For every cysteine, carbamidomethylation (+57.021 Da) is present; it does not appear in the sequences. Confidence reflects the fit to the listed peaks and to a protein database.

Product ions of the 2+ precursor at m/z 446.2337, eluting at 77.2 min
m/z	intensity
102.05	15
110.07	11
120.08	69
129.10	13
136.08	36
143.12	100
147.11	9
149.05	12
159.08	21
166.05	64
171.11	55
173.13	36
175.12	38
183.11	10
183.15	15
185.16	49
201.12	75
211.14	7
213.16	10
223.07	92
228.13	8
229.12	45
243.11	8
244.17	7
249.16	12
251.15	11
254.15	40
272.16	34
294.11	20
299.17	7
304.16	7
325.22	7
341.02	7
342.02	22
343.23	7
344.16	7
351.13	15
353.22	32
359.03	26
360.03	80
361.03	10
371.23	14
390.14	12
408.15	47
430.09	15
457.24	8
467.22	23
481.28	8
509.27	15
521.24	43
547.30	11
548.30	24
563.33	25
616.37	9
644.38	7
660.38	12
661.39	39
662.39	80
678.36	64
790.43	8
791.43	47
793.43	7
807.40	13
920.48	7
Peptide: AVTVLGGAGM[Oxidation]
Match confidence: 99%
Modifications: oxidation on M10 | Error: -0.3 ppm | Bond coverage: 8 of 9 | Measured neutral mass: 890.453 Da | Residues whose order the peaks leave open: A1-V2
Annotation:
y(1): 166.05
y(2): 223.07
y(3): 294.11
y(4): 351.13
y(5): 408.15
y(6): 521.24
b(2): 171.11
b(3): 272.16
b(4): 371.23
y(1)-CH4SO: 102.05
y(2)-CH4SO: 159.08
y(6)-CH4SO: 457.24
b(3)-H2O: 254.15
b(4)-H2O: 353.22
a(2): 143.12
a(3): 244.17
a(4): 343.23
LGG internal: 228.13
GGAG internal: 243.11
LGGA internal: 299.17

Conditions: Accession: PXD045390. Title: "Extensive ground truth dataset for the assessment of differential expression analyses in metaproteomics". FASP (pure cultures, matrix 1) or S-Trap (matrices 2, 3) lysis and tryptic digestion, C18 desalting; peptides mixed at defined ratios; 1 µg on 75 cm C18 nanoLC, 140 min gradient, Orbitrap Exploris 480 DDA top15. The proteins were cleaved with trypsin. Which instrument and fragmentation? Orbitrap Exploris 480 and HCD.